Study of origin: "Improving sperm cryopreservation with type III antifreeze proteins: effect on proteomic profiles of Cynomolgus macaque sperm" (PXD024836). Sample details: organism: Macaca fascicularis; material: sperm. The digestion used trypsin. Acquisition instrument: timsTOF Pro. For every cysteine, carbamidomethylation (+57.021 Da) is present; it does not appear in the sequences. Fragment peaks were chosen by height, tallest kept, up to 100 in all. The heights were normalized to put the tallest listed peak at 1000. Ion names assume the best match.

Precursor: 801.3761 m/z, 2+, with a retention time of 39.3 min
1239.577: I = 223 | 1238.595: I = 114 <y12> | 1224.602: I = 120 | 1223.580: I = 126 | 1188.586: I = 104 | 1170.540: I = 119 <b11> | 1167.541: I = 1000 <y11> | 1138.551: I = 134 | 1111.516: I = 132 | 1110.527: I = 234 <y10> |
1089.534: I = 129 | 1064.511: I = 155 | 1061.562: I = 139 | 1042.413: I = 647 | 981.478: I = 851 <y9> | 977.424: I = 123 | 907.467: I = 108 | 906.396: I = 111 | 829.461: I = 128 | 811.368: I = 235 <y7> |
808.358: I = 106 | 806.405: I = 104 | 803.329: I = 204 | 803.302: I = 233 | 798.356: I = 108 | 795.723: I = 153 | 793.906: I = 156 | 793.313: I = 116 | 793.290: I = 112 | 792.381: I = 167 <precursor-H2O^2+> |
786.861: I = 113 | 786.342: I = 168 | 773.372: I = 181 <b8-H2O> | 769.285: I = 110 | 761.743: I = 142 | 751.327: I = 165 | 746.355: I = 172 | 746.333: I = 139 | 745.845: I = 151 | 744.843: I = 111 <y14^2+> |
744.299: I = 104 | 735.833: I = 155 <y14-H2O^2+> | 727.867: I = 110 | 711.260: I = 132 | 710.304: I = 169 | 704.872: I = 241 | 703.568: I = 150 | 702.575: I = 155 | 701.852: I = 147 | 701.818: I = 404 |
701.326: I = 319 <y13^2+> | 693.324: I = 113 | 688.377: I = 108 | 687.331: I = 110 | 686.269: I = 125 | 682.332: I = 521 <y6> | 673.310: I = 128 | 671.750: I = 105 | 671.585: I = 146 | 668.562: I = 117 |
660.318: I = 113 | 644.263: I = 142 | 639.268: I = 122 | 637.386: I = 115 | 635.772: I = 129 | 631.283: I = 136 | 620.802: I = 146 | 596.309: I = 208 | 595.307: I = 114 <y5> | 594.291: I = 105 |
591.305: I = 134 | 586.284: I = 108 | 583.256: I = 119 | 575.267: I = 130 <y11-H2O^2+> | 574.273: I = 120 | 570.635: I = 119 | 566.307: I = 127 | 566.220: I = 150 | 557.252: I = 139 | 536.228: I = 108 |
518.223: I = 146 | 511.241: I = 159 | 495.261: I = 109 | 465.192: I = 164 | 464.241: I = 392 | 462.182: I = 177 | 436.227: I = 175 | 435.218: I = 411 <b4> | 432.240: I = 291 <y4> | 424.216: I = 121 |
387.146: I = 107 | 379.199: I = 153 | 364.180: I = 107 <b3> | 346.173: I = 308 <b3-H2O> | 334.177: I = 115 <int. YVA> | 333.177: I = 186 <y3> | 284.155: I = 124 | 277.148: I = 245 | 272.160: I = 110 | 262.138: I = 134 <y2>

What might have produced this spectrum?
ISYAGEGLESYVADK, probability 99%

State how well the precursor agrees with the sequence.
The deviation from the calculated m/z of 801.3883 is -15.2 ppm.

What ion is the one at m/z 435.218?
The peak at m/z 435.218 belongs to b4, i.e. the first 4 residues (ISYA), charge 1+.